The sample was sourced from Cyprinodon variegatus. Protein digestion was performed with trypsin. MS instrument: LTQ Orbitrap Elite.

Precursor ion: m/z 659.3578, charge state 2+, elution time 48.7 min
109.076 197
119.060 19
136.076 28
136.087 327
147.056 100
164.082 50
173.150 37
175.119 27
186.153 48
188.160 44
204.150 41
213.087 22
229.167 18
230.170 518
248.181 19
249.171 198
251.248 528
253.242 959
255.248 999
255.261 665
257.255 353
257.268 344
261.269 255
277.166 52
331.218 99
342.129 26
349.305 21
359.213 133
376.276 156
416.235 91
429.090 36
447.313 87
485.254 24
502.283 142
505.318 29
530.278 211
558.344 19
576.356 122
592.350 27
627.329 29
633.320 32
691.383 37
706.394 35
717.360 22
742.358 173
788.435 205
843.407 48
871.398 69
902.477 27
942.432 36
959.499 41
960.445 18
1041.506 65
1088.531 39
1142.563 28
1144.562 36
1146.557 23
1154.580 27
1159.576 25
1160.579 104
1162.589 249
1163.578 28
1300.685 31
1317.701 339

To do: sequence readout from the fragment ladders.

For precursor m/z 659.3578 and charge 2+: neutral mass 1316.701 Da.

The y-ion series, read from the C-terminus, with a start of 19.018 (water plus a proton):
y1 376.276: +357.258 = K(+229.16)
y2 447.313: +71.037 = A
y3 576.356: +129.043 = E
y4 691.383: +115.027 = D
y5 788.435: +97.052 = P
y6 902.477: +114.042 = N
y7 959.499: +57.022 = G
From: last y ion; to: whole peptide (MH+); difference: 358.21 = E with the terminal +229.16

b series, read from the N-terminus, starting from a proton (1.007):
b1 359.213: +358.206 = E with the terminal +229.16
b2 416.235: +57.022 = G
b3 530.278: +114.043 = N
b4 627.329: +97.051 = P
b5 742.358: +115.029 = D
b6 871.398: +129.040 = E
b7 942.432: +71.034 = A
Taking water and the last b ion from MH+ leaves 357.27 = K(+229.16)

It matches (tmt)-EGNPDEAK(tmt), which is 1316.698 Da by calculation.

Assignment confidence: very strong, 99%
Peak annotations: y1 (376.28), y2 (447.31), y3 (576.36), y4 (691.38), y5 (788.44), y6 (902.48), y7 (959.50), b1 (359.21), b2 (416.24), b3 (530.28), b4 (627.33), b5 (742.36), b6 (871.40), b7 (942.43), y3-H2O (558.34), a1 (331.22), a3 (502.28), a6 (843.41), p (1317.70), tag ion (230.17)